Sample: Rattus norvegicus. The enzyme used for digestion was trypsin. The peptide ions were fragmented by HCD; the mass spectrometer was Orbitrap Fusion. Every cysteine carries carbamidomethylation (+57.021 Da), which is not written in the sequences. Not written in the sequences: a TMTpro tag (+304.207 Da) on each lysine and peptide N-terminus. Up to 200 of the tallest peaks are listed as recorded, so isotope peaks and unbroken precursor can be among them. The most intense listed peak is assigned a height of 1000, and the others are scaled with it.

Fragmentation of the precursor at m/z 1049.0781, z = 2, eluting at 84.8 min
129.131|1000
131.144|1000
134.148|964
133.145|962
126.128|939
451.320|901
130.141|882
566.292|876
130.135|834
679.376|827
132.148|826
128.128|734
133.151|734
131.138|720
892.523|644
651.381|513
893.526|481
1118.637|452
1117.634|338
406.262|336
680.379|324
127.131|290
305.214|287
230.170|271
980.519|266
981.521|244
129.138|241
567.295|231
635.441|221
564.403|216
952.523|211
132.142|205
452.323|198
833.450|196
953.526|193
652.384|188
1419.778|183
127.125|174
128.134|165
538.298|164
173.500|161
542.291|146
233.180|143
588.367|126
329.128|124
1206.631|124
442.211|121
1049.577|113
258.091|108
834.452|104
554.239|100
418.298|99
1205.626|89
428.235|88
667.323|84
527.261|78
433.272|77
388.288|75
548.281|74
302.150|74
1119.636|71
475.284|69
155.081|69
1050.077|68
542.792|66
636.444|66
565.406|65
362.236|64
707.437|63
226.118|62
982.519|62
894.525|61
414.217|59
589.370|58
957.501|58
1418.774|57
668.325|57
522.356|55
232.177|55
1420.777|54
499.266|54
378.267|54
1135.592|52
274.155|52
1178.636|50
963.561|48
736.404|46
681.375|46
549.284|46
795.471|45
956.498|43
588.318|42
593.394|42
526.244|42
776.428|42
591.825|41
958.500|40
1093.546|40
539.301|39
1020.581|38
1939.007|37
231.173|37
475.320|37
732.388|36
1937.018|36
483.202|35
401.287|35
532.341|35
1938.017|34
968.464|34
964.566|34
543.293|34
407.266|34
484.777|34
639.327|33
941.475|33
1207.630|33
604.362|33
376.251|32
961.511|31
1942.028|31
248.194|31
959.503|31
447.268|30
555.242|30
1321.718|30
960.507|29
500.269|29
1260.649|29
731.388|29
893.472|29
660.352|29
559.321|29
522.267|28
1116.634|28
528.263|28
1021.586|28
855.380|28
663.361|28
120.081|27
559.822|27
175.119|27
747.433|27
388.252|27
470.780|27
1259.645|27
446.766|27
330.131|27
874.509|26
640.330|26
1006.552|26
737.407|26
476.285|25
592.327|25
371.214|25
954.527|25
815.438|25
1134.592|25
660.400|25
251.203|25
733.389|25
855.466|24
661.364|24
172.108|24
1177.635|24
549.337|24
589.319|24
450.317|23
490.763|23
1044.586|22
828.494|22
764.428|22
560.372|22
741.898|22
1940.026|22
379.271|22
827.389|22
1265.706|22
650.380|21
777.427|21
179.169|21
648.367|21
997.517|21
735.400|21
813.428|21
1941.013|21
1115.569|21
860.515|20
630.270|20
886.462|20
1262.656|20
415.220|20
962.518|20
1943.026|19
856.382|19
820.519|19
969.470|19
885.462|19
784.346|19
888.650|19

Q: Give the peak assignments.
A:
451.320	y1
564.403	y2
635.441	y3
795.471	y4
892.523	y5
963.561	y6
1020.581	y7
1117.634	y8
559.321	y8++
1321.718	y10
661.364	y10++
1418.774	y11
406.262	b1
566.292	b2
679.376	b3
776.428	b4
833.450	b5
980.519	b6
1134.592	b8
1205.626	b9
548.281	b2-H2O
815.438	b5-H2O
378.267	a1
538.298	a2
651.381	a3
952.523	a6
1177.635	a9
155.081	PG internal
226.118	PGA internal
258.091	PC internal
302.150	PGF internal
329.128	APC internal
442.211	PCAI internal
483.202	PGAPC internal
527.261	PGFPGA internal
554.239	PGAPCA internal
120.081	imm. F
305.214	whole tag
126.128	tag reporter
127.125	tag reporter
127.131	tag reporter
128.128	tag reporter
128.134	tag reporter
129.131	tag reporter
129.138	tag reporter
130.135	tag reporter
130.141	tag reporter
131.138	tag reporter
131.144	tag reporter
132.142	tag reporter
132.148	tag reporter
133.145	tag reporter
133.151	tag reporter
134.148	tag reporter
330.131	APC internal isotope
379.271	a1 isotope
407.266	b1 isotope
452.323	y1 isotope
528.263	PGFPGA internal isotope
539.301	a2 isotope
549.284	b2-H2O isotope
555.242	PGAPCA internal isotope
559.822	y8++ isotope
565.406	y2 isotope
567.295	b2 isotope
636.444	y3 isotope
652.384	a3 isotope
680.379	b3 isotope
777.427	b4 isotope
834.452	b5 isotope
893.526	y5 isotope
894.525	y5 2nd isotope
953.526	a6 isotope
954.527	a6 2nd isotope
964.566	y6 isotope
981.521	b6 isotope
982.519	b6 2nd isotope
1021.586	y7 isotope
1118.637	y8 isotope
1119.636	y8 2nd isotope
1206.631	b9 isotope
1207.630	b9 2nd isotope

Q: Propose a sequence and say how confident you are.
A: TCLPGFPGAPCAIK 99%

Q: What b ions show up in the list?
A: b1, b2, b3, b4, b5, b6, b8 and b9.

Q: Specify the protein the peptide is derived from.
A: Host cell factor 1 (Hcfc1, D3ZN95), residues 1896 to 1909.

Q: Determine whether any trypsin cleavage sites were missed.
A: None.

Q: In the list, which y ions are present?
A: y1, y2, y3, y4, y5, y6, y7, y8, y10 and y11.